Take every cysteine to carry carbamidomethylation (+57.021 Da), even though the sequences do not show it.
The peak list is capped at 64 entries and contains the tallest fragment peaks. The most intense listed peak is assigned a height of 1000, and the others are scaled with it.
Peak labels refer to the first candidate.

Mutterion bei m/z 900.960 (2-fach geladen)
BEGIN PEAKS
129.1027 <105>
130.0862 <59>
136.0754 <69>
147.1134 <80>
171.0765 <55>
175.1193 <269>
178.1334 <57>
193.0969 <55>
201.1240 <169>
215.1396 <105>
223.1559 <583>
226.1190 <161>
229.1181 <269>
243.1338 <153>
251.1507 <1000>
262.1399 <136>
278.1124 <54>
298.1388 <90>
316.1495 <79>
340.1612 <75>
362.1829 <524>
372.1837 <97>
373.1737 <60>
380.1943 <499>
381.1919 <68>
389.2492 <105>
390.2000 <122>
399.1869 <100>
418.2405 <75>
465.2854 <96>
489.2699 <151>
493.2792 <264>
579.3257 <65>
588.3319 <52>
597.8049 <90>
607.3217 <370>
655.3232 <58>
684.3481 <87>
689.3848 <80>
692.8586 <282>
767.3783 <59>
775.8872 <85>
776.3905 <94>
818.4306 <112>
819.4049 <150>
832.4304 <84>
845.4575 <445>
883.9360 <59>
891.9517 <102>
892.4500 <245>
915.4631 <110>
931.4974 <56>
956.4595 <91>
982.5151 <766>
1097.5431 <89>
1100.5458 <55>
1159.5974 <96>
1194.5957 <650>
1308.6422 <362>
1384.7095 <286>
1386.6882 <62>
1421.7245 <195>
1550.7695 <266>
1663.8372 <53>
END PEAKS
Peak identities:
ion	m/z
y1	175.12
internal TL	215.14
a2	223.16
internal LE	243.13
b2	251.15
b3-H2O	362.18
b3	380.19
y3	389.25
a4	465.29
b4	493.28
a5	579.33
y10²⁺	597.80
b5	607.32
y13-NH3²⁺	767.38
y13²⁺	775.89
y13²⁺ M+1	776.39
b7	819.40
y14²⁺	832.43
y7	845.46
precursor-H2O²⁺	891.95
precursor-NH3²⁺	892.45
b8	956.46
y8	982.52
y9	1097.54
y10	1194.60
y11	1308.64
y12	1421.72
y13	1550.77
y14	1663.84
Interpretation: HLEINPDHPVMETLR [almost certain]
Modifications: none
Chemical formula: C78H125N23O24S
Theoretical neutral mass: 1799.8989 Da
Share of listed intensity explained: 69%
Cleavages seen: 10 of 14
Protein match: Heat shock protein 83 (Q6SXP5)
Observed mass: 1799.905 Da
Stretches of unproven order: P9-E12, T13-L14

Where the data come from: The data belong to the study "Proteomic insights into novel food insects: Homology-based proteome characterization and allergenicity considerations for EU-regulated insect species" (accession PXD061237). Sample conditions: material: dried whole insect powder. Digestion: trypsin. The spectra were recorded on Q Exactive HF.